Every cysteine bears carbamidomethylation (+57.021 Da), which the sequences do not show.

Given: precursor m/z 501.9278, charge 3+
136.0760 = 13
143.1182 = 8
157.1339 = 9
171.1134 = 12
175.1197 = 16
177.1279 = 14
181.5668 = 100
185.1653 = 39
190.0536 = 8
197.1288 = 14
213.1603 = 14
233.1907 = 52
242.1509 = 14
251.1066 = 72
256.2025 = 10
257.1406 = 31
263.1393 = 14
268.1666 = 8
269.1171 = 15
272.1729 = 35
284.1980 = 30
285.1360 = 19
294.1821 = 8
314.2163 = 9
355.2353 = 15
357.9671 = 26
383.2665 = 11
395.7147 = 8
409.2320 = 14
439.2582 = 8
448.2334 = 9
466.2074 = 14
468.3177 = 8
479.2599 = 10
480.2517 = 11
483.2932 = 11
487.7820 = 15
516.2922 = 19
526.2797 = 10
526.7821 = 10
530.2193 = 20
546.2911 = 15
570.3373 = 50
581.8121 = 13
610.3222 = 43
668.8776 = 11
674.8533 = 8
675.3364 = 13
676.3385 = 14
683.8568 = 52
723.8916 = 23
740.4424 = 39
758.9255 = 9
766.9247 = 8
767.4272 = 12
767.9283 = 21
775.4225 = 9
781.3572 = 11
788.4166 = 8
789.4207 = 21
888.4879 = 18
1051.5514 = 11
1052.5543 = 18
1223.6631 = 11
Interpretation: HFGMGPHK[+42.0106]GK[+42.0106]APR
Est. probability: 0.90
Mods: acetylation on K8 and acetylation on K10 | Elemental formula: C67H102N22O16S | Monoisotopic mass: 1502.7565 Da | Error: +3.4 ppm | Intensity explained: 30% | Cleavages seen: 10 of 12 | Stretches of unproven order: G9-A11
Annotation: imm(K(ac)) at 143.1182, y1 at 175.1197, a2 at 257.1406, y2 at 272.1729, b2 at 285.1360, y7(2+) at 439.2582, y8(2+) at 487.7820, y9(2+) at 516.2922, b5 at 530.2193, y5 at 570.3373, y10(2+) at 581.8121, y11(2+) at 610.3222, y12(2+) at 683.8568, y6 at 740.4424

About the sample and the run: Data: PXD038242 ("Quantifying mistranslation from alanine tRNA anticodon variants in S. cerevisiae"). Taxon: Saccharomyces cerevisiae. Sample details: material: cells; medium: medium lacking leucine and uracil. The digesting enzyme was trypsin. Setup: Orbitrap Eclipse, HCD.